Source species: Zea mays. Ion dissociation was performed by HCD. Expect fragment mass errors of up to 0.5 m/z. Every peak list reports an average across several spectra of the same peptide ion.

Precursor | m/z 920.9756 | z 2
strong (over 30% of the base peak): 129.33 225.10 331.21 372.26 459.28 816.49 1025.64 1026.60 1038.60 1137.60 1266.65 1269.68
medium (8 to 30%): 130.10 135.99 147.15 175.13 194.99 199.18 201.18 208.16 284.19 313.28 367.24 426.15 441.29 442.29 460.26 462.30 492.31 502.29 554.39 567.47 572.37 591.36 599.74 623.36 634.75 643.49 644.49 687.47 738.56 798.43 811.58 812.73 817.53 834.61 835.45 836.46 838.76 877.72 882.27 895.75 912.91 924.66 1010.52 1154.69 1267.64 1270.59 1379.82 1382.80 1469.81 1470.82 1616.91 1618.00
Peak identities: 147.15 [y1 +K], 331.21 [y3 +AL], 643.49 [y6 +AIQ], 1025.64 [y10], 1154.69 [y11 +E], 1269.68 [y12 +D], 1382.80 [y13 +I], 1469.81 [y14 +S], 1616.91 [y15 +F], 877.72 [y16^2 +H], 225.10 [b2 +SH], 372.26 [b3 +F], 687.47 [b6 +SID], 816.49 [b7 +E], 313.28 [y3-H2O], 208.16 [b2-NH3], 798.43 [b7-H2O], 441.29 [y4-H2O or b4-H2O], 459.28 [b4 or y4], 554.39 [y5-H2O or b5-H2O], 572.37 [b5 or y5], 817.53 [b7 M+1], 1026.60 [y10 M+1], 1270.59 [y12 M+1], 1470.82 [y14 M+1], 1618.00 [y15 M+1]
Top hit: SHFSIDEPGEVAIQALK, probability 0.99
PTMs: none
Theoretical neutral mass: 1839.9367 Da
Residues whose order the peaks leave open: P8-V11, A12-Q14, A15-L16